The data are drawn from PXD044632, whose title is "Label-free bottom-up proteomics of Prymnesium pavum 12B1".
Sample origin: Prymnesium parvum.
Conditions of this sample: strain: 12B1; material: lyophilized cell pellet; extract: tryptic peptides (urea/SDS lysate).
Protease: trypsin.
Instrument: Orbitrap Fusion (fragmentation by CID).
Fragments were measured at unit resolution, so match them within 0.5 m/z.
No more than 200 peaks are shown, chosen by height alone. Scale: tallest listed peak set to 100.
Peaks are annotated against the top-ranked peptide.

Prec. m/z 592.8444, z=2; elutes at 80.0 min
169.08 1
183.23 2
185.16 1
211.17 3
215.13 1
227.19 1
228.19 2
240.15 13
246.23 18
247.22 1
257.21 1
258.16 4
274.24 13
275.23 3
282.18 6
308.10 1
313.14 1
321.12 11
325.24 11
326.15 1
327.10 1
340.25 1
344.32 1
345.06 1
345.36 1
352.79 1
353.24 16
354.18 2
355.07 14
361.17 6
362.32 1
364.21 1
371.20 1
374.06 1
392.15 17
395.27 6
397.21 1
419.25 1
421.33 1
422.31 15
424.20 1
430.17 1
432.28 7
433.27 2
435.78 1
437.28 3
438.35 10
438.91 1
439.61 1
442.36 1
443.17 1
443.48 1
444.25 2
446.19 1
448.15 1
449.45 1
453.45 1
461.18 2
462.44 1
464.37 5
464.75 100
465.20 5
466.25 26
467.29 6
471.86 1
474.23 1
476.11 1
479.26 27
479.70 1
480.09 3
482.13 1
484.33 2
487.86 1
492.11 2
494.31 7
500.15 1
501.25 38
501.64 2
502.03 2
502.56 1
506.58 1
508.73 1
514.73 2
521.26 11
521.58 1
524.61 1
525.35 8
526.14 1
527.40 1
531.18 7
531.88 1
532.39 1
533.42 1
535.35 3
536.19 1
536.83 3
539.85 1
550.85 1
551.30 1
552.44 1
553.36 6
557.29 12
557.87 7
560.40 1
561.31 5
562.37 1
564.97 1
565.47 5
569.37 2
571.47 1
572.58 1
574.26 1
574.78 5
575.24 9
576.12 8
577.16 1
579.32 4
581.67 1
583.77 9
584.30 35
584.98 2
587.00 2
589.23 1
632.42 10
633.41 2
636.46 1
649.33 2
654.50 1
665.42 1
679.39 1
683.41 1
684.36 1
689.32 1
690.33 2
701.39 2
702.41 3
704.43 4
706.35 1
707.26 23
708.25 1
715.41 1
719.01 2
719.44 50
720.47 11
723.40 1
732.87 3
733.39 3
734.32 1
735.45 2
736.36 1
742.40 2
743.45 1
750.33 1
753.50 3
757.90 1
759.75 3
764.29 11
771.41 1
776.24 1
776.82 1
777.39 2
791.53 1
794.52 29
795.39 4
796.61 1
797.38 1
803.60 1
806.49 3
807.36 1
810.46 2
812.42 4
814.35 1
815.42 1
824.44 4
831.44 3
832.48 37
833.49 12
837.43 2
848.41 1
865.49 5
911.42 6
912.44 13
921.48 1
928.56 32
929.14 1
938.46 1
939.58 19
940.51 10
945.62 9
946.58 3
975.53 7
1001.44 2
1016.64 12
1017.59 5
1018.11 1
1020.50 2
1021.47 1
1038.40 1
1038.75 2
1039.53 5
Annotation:
ion	m/z
y(7)+	719.44
y(8)+	832.48
precursor-H2O++	584.30
y(9)-NH3+	928.56
b(5)+	466.25
b(10)+	939.58
y(2)+	246.23
b(4)+	353.24
b(3)+	240.15
y(11)++	557.29
y(8)+ 13C	833.49
y(10)+	1016.64
y(7)+ 13C	720.47
a(4)+	325.24
a(5)+	438.35
b(10)+ 13C	940.51
y(6)+	632.42
y(9)+	945.62
a(6)+	525.35
y(4)+	432.28
b(5)+ 13C	467.29
b(6)+	553.36
y(3)+	361.17
y(10)+ 13C	1017.59
b(9)+	824.44
b(8)+	753.50
y(9)+ 13C	946.58
b(9)-H2O+	806.49
y(7)-NH3+	702.41
b(6)-H2O+	535.35
y(6)+ 13C	633.41
b(4)+ 13C	354.18
y(4)+ 13C	433.27
b(6)-H2O+ 13C	536.19
y(3)+ 13C	362.32
b(9)-H2O+ 13C	807.36
Rank 1: APALLSTVADVK
Estimated probability: 0.99
Alternatives: -
Modifications: none
Theoretical neutral mass: 1183.6812 Da
Precursor error: -5.9 ppm
Intensity explained: 40%
Backbone bonds with an ion: 9 of 11
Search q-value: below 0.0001
From protein: PX domain-containing protein (AB1Y20_012759, A0AB34IJD0)
Protein positions: 243-254
Organism: Prymnesium parvum
Precursor neutral mass: 1183.674 Da
Order taken from the database: T7-V8, V11-K12